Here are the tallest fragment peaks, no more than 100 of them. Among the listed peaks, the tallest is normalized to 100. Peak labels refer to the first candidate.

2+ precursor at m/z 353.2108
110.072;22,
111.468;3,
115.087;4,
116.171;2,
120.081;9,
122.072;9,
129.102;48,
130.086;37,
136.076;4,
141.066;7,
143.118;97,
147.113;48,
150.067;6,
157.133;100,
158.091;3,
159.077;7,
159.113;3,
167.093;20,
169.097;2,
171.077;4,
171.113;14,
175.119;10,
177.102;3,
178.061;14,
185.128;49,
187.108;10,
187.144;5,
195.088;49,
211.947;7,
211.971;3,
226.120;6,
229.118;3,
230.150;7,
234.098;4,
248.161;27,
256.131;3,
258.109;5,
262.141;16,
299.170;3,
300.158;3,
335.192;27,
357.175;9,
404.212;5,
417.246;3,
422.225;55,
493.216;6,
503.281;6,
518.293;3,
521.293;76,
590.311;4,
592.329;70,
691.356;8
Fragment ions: y1 = 147.113 | y2 = 248.161 | y3 = 335.192 | y4 = 422.225 | y5 = 521.293 | y6 = 592.329 | b2 = 185.128 | y1-H2O = 129.102 | y1-NH3 = 130.086 | y2-H2O = 230.150 | y4-H2O = 404.212 | y5-H2O = 503.281 | a2 = 157.133 | AV-CO internal = 143.118 | VS-CO internal = 159.113 | VS-H2O internal = 169.097 | AV internal = 171.113 | VS internal = 187.108
Candidates:
  LAVSSTK (confident, 98%)
PTMs: none
Monoisotopic mass: 704.4069 Da
Precursor mass error: +0.3 ppm
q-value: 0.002
From protein: 3-oxoacyl-[acyl-carrier-protein] synthase 2 (fabF, O34340)
Residues: 329-335
Organism: Bacillus subtilis
Neutral mass: 704.407 Da

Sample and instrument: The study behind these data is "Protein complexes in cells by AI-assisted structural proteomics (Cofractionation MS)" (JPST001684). Sample source (organism): Bacillus subtilis subsp. subtilis str. 168. Protein cleavage by trypsin. Run on Q Exactive.